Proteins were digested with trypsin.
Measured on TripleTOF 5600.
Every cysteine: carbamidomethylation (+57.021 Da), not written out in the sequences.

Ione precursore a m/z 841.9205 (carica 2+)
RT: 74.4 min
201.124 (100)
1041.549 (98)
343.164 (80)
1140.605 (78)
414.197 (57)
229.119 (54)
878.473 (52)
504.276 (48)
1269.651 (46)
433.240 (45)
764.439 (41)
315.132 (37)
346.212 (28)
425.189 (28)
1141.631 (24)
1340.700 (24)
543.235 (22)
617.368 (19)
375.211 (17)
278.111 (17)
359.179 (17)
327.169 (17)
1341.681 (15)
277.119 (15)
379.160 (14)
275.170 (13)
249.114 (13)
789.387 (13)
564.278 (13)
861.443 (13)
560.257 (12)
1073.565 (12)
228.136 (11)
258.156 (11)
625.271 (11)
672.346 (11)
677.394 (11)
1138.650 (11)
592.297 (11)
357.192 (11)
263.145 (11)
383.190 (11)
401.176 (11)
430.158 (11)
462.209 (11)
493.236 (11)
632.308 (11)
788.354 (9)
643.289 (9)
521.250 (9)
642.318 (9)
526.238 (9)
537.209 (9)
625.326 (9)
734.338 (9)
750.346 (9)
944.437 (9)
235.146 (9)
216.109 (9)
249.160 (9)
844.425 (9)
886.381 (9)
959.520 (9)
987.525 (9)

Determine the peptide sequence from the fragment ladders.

For the precursor at m/z 841.9205 in charge state 2+, the neutral mass is 1681.826 Da.

y series, C-terminal end first, starting from the mass of water plus a proton (19.018):
y 275.170: +256.152 = a mass that would fit K + Q
y 346.212: +71.042 = A
y 433.240: +87.028 = S
y 504.276: +71.036 = A
y 617.368: +113.092 = L/I
y 764.439: +147.071 = F
y 878.473: +114.034 = N
y 1041.549: +163.076 = Y
y 1140.605: +99.056 = V
y 1269.651: +129.046 = E
y 1340.700: +71.049 = A
Difference between MH+ and the last y ion: 342.13 = an unread stretch

b ions: N-terminus first, starting mass one proton (1.007):
b2 229.119: +228.112 = a mass that would fit D + L/I, or E + V, or M + P
b3 343.164: +114.045 = N
b4 414.197: +71.033 = A
b5 543.235: +129.038 = E
b6 642.318: +99.083 = V

So far the sequence reads [228.112]NAEVYNFLASA[256.152], with masses in place of the unread parts. Mass does not tell L from I, so L stands for either.

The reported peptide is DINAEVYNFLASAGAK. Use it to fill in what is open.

228.112: DI, 228.111 by calculation
256.152: GAK, 256.154 by calculation
Total: 1681.831 Da calculated, 1681.826 Da from the precursor.

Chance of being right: 0.99
Fragment ions: 275.170 [y3]; 346.212 [y4]; 433.240 [y5]; 504.276 [y6]; 617.368 [y7]; 764.439 [y8]; 878.473 [y9]; 1041.549 [y10]; 1140.605 [y11]; 1269.651 [y12]; 1340.700 [y13]; 229.119 [b2]; 343.164 [b3]; 414.197 [b4]; 543.235 [b5]; 642.318 [b6]; 861.443 [y9-NH3]; 625.271 [b6-NH3]; 788.354 [b7-NH3]; 201.124 [a2]; 228.136 [internal-IN]; 315.132 [internal-NAE]